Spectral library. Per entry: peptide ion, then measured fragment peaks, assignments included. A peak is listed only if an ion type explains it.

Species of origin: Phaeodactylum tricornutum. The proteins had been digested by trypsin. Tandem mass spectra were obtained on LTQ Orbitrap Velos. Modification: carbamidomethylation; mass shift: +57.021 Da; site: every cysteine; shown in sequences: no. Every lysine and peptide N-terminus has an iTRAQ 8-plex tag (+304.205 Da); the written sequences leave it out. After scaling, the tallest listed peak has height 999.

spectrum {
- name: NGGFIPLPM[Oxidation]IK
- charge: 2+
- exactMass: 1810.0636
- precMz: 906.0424
m/z (Th)|Abundance|assignment
305.210|159|tag ion
358.179|91|internal-LPM[Oxidation]
419.253|393|b1
451.316|368|y1
476.274|122|b2
533.295|333|b3
564.398|103|y2
652.370|518|a4
663.336|91|b4-NH3
680.364|999|b4
744.489|441|y4-CH4SO
765.453|234|a5
776.417|57|b5-NH3
793.449|754|b5
808.487|130|y4
890.499|82|b6
954.627|215|y6-CH4SO
975.582|78|a7
1003.585|261|b7
}
Conf.: secure, 99%

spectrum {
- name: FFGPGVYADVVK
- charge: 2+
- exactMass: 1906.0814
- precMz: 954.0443
m/z (Th)|Abundance|assignment
129.103|79|internal-GV-CO
136.076|190|immonium Y
155.081|85|internal-GP
157.097|79|internal-GV
212.103|75|internal-GPG
254.150|94|internal-PGV
286.138|45|internal-ADV
305.210|318|tag ion
311.171|55|internal-GPGV
350.135|115|internal-YAD
417.214|57|internal-PGVY
424.284|356|a1
449.202|64|internal-VYAD
451.316|482|y1
452.279|999|b1
550.384|183|y2
571.352|244|a2
599.347|339|b2
603.278|151|internal-PGVYAD
649.453|133|y3
656.369|312|b3
764.482|75|y4
810.442|294|b5
835.521|78|y5
881.520|169|a6
909.511|258|b6
998.586|62|y6
1072.574|102|b7
1143.609|43|b8
1258.636|207|b9
}
Conf.: secure, 99%

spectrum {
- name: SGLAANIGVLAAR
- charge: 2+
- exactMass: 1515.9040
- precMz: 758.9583
m/z (Th)|Abundance|assignment
158.091|287|y1-NH3
175.119|999|y1
229.130|172|y2-NH3
300.167|177|y3-NH3
305.210|638|tag ion
534.354|270|a3
562.349|210|b3
586.368|241|y6
633.385|201|b4
704.418|220|b5
818.463|569|b6
955.568|188|y10
988.569|343|b8
1087.631|186|b9
1125.671|203|y12
}
Conf.: secure, 99%

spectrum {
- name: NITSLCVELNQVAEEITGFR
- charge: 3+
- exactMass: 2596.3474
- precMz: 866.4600
m/z (Th)|Abundance|assignment
175.119|145|y1
243.109|90|internal-NQ
379.207|255|y3
480.258|181|y4
532.343|104|b2
593.339|115|y5
633.392|105|b3
722.385|137|y6
833.507|277|b5
851.424|217|y7
860.784|145|p-NH3^3+
922.460|999|y8
993.525|228|b6
1021.533|453|y9
1092.613|223|b7
1149.589|154|y10
1221.646|537|b8
1263.649|287|y11
1334.721|229|b9
1376.690|111|y12
1505.784|89|y13
}
Conf.: secure, 99%